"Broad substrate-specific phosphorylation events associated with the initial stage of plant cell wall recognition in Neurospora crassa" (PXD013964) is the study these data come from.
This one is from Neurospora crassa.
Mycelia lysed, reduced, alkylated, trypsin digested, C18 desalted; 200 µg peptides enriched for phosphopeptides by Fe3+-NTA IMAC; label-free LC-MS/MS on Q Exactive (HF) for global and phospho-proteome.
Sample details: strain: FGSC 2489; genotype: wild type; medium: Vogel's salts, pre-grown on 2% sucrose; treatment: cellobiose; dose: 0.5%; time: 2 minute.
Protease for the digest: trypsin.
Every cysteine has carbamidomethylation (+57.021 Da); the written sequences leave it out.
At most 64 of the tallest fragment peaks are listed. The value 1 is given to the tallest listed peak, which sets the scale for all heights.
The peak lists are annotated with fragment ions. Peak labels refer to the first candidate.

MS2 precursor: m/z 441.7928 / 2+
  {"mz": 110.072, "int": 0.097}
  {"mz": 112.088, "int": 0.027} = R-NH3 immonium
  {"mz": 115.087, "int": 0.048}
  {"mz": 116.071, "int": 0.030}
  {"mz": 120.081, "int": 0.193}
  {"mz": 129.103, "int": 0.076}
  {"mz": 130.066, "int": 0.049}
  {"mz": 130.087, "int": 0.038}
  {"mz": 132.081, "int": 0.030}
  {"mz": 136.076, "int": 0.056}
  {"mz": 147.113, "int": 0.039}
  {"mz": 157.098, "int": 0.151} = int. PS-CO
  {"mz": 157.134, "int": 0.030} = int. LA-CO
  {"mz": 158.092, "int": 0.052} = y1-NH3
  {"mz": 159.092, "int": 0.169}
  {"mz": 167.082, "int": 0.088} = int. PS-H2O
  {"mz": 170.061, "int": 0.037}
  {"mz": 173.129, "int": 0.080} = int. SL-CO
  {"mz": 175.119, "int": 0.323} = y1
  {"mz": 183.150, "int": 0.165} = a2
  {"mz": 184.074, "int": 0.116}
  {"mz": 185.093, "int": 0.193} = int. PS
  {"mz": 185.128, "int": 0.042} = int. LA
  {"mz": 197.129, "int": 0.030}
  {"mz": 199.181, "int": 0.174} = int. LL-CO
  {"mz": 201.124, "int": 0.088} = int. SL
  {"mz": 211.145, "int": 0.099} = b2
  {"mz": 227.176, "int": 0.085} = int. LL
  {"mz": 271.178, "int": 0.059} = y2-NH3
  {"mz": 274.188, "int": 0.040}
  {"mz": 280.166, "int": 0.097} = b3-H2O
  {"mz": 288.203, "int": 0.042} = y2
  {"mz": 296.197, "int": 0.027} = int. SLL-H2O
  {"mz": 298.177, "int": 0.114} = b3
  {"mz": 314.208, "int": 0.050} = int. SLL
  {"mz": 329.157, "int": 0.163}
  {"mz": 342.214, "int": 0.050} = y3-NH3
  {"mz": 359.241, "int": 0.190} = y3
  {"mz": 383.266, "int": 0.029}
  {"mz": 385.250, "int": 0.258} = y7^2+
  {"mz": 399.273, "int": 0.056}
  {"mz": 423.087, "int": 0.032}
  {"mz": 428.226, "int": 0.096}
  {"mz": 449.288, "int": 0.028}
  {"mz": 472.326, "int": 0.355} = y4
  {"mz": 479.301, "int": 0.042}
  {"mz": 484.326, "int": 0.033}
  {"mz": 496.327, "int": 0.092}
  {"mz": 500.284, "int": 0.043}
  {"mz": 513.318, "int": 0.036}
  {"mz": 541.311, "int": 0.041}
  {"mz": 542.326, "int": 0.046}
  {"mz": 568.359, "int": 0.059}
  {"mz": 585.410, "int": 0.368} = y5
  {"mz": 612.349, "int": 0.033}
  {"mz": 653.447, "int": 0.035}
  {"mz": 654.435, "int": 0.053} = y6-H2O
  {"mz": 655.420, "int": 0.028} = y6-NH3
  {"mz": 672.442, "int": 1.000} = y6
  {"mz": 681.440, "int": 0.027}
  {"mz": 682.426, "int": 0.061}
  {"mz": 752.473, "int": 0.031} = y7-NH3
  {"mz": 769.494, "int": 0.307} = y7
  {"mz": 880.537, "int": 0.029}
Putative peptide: LPSLLALR (prob. 0.99)
Modifications: none; Theoretical neutral mass: 881.5698 Da; Mass error: +1.4 ppm; Source protein: uS12 prolyl 3,4-dihydroxylase (NCU00520, Q7SCL7); Residues: 117-124; Organism: Neurospora crassa; Measured neutral mass: 881.571 Da; Residues the ladder does not order: none